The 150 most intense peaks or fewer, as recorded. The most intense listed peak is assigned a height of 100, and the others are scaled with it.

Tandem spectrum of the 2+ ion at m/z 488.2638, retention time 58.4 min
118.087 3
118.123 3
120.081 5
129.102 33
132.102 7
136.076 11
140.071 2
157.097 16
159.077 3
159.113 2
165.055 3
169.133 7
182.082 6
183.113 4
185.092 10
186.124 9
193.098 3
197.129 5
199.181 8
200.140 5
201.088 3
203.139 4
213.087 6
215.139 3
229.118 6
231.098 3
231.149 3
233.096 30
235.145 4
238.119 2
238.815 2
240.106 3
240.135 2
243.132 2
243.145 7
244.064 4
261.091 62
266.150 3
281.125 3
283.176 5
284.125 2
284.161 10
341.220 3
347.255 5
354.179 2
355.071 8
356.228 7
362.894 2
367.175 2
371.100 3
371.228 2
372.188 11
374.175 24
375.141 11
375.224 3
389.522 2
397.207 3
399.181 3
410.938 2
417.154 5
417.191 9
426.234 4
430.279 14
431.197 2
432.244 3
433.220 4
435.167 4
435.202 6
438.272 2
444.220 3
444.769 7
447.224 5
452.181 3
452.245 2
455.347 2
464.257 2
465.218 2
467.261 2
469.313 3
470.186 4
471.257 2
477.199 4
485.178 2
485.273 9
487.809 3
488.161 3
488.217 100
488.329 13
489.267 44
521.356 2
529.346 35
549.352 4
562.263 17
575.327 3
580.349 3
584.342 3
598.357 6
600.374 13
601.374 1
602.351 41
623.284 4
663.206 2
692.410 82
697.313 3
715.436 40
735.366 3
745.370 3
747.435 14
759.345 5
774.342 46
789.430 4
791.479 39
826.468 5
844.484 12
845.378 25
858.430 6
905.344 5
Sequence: MEIIGGKEV (firm, 98%)
PTMs: none | Chemical formula: C42H74N10O14S | Share of listed intensity explained: 24% | Cleavages seen: 6 of 8 | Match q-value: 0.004 | Protein: Granzyme K (GZMK, P49863) | Residues: 25-33 | Protein's organism: Homo sapiens | Order taken from the database: I4-G5, K7-E8
Identified fragments: 118.087: y1+ | 229.118: y2-H2O+ | 233.096: a2+ | 243.145: internal-GGK | 261.091: b2+ | 341.220: internal-IIGG | 356.228: internal-IGGK | 372.188: internal-GGKE | 374.175: b3+ | 375.224: y3+ | 432.244: y4+ | 471.257: y5-H2O+ | 584.342: y6-H2O+ | 602.351: y6+ | 715.436: y7+ | 826.468: y8-H2O+ | 844.484: y8+
Probably mixed in: SPVYVGRVV (2+), giving 185.092: b2+ | 284.161: b3+ | 430.279: y4+ | 447.224: b4+ | 529.346: y5+ | 692.410: y6+ | 791.479: y7+

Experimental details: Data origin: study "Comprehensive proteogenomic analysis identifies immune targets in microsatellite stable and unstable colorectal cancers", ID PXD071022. The biological source of the sample is Homo sapiens. Experimental condition: material: primary tumor tissue (large intestine); clinical group: mucinous adenocarcinoma; extract: HLA class I peptides (W6/32 immunoprecipitation). Note that the peptides were measured with no protease digestion. Instrument: Orbitrap Ascend.